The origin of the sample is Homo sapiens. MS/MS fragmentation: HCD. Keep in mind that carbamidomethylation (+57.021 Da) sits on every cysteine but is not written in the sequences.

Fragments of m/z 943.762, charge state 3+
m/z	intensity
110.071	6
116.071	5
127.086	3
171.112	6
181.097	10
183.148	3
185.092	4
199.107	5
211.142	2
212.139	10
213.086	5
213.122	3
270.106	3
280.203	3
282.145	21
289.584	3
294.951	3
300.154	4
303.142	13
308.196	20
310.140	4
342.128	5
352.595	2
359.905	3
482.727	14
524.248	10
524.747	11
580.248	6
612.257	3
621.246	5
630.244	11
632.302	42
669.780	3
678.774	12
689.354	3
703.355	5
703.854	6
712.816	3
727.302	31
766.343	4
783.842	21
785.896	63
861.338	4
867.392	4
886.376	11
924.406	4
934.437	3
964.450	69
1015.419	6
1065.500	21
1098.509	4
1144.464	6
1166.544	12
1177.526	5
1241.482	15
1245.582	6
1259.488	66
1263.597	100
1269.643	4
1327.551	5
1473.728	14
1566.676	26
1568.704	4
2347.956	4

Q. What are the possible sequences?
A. GPDETKEEEEDPPLPTTPTSVNYHF [very high, 99%]

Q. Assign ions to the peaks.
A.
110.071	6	Imm-H
116.071	5	none
127.086	3	a2
171.112	6	internal PT-CO
181.097	10	internal PT-H2O
183.148	3	internal PL-CO
185.092	4	internal PD-CO
199.107	5	internal PT
211.142	2	internal PL
212.139	10	none
213.086	5	internal PD
213.122	3	none
270.106	3	b3
280.203	3	none
282.145	21	internal PTT-H2O
289.584	3	none
294.951	3	none
300.154	4	internal PTT
303.142	13	y2
308.196	20	internal PPL
310.140	4	internal DPP
342.128	5	internal PDE
352.595	2	none
359.905	3	none
482.727	14	y8^2+
524.248	10	y9-H2O^2+
524.747	11	y9-H2O^2+ M+1
580.248	6	y4
612.257	3	none
621.246	5	b11-H2O^2+
630.244	11	b11^2+
632.302	42	y11^2+
669.780	3	none
678.774	12	b12^2+
689.354	3	none
703.355	5	none
703.854	6	none
712.816	3	none
727.302	31	b13^2+
766.343	4	y6
783.842	21	b14^2+
785.896	63	y14^2+
861.338	4	none
867.392	4	y7
886.376	11	b8
924.406	4	b17-H2O^2+
934.437	3	none
964.450	69	y8
1015.419	6	b9
1065.500	21	y9
1098.509	4	none
1144.464	6	b10
1166.544	12	y10
1177.526	5	none
1241.482	15	b11-H2O
1245.582	6	y11-H2O
1259.488	66	b11
1263.597	100	y11
1269.643	4	none
1327.551	5	none
1473.728	14	y13
1566.676	26	b14
1568.704	4	none
2347.956	4	none

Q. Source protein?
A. S-adenosylmethionine-dependent nucleotide dehydratase RSAD2 (RSAD2, Q8WXG1), residues 55 to 79.